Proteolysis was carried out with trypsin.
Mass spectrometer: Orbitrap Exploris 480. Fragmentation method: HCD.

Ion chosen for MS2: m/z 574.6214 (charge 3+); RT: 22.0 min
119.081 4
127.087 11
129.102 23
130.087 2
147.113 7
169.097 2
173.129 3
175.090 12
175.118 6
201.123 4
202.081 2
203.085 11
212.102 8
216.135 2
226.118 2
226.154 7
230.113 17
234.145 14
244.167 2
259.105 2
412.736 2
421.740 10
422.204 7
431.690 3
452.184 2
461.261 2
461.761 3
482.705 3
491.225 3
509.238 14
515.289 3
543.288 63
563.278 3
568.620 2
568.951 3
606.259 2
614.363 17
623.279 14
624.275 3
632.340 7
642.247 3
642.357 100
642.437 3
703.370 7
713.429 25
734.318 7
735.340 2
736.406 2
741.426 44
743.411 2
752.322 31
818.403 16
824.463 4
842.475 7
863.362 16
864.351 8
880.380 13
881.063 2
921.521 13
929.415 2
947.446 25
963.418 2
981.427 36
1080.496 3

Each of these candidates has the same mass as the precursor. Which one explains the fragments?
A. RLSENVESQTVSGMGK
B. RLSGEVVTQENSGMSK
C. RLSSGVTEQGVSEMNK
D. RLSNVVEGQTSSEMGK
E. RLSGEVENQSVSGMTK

B: RLSGEVVTQENSGMSK. b and y ions with a match: 1 for A, 15 for B, 1 for C, 1 for D and 4 for E.

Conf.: 99%
Peak identities: 127.087: b2-NH3²⁺, 129.102: y1-H2O, 130.087: y1-NH3, 147.113: y1, 173.129: internal-LS-CO, 201.123: internal-LS, 202.081: internal-NS, 212.102: internal-TQ-H2O, 216.135: y2-H2O, 230.113: internal-TQ, 234.145: y2, 259.105: internal-NSG, 412.736: b8-H2O²⁺, 421.740: b8²⁺, 422.204: y4, 431.690: y8-H2O²⁺, 482.705: y9-NH3²⁺, 491.225: y9²⁺, 509.238: y5, 515.289: a5, 543.288: b5, 568.620: prec-H2O³⁺, 568.951: prec-NH3³⁺, 606.259: y6-NH3, 614.363: a6, 623.279: y6, 642.357: b6, 713.429: a7, 734.318: y7-H2O, 741.426: b7, 752.322: y7, 824.463: b8-H2O, 842.475: b8, 863.362: y8-NH3, 880.380: y8, 963.418: y9-H2O, 981.427: y9, 1080.496: y10